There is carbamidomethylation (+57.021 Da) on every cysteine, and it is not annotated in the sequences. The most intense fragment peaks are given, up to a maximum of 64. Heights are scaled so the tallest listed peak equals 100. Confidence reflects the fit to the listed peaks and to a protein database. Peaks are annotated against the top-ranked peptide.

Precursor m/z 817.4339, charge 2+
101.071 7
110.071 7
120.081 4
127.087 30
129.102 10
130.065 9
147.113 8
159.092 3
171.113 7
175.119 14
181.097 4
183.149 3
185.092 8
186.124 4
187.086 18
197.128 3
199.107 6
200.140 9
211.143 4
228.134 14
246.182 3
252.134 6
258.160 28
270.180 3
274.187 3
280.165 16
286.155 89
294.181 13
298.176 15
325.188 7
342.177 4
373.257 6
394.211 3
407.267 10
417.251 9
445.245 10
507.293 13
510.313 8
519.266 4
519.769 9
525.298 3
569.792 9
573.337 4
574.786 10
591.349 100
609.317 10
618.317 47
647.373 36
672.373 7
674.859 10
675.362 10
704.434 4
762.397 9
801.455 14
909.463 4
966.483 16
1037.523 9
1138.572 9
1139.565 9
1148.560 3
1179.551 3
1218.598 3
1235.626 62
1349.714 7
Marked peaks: 286.155 is b2, 1235.626 is y11, 618.317 is y11²⁺, 647.373 is y5, 258.160 is a2, 966.483 is y8, 175.119 is y1, 675.362 is y12²⁺ isotope, 674.859 is y12²⁺, 609.317 is y11-H2O²⁺, 1037.523 is y9, 762.397 is y6, 569.792 is y10²⁺, 1138.572 is y10, 510.313 is y4, 110.071 is immonium H, 171.113 is internal PT-CO, 373.257 is y3, 199.107 is internal PT, 519.266 is y9²⁺, 120.081 is immonium F, 211.143 is internal LP, 909.463 is y7, 181.097 is internal PT-H2O, 1218.598 is y11-NH3, 183.149 is internal LP-CO, 159.092 is immonium W, 274.187 is y2
Top hit: VWLPTAGFDHHVVR [near certain]
Formula: C77H112N22O18
Mass error: +0.5 ppm
Intensity explained: 51%
Organism: Homo sapiens

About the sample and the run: The origin of the sample is Homo sapiens. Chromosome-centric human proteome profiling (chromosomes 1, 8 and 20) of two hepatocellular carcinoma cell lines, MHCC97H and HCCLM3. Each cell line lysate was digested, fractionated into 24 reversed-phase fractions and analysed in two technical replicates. The sample: run type: fraction series; strain: MHCC97H; material: cells; health: hepatocellular carcinoma; method: Q Exactive, data-dependent LC-MS/MS. Fragmentation method: HCD.